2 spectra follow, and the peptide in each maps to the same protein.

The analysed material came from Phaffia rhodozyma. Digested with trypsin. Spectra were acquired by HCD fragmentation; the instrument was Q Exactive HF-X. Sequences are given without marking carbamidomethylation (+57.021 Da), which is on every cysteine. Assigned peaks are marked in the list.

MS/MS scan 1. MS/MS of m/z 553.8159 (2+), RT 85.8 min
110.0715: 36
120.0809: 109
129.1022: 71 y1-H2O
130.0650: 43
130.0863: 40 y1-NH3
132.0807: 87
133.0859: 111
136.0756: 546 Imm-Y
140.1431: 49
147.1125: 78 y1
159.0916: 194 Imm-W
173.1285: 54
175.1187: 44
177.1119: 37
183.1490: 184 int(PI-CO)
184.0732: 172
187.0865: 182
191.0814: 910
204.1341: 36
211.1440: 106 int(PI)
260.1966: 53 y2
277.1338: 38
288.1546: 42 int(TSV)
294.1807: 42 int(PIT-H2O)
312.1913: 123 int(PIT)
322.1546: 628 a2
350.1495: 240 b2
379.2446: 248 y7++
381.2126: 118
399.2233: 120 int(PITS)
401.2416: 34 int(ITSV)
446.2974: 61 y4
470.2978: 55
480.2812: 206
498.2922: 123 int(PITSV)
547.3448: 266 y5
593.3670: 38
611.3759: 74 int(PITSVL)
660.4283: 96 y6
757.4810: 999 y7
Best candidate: YWPITSVLK (confidence 0.99)

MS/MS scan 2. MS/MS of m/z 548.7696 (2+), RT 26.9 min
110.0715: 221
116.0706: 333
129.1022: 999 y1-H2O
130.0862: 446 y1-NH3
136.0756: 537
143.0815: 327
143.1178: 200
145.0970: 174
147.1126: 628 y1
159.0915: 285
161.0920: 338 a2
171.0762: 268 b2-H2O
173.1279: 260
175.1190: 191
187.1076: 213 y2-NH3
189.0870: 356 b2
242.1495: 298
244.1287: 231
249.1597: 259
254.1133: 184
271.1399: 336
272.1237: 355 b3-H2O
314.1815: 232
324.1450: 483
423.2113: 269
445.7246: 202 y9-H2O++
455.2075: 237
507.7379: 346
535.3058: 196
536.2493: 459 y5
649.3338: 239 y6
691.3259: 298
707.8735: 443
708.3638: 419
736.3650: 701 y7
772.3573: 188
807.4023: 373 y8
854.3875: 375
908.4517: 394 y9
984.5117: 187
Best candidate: STTASISNMGK (confidence 0.99)

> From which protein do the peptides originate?
non-specific serine/threonine protein kinase (A0A0F7SHA9).

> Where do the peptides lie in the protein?
STTASISNMGK (15-25), YWPITSVLK (651-659).

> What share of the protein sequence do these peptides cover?
Out of 785 residues, 20; that is 3%.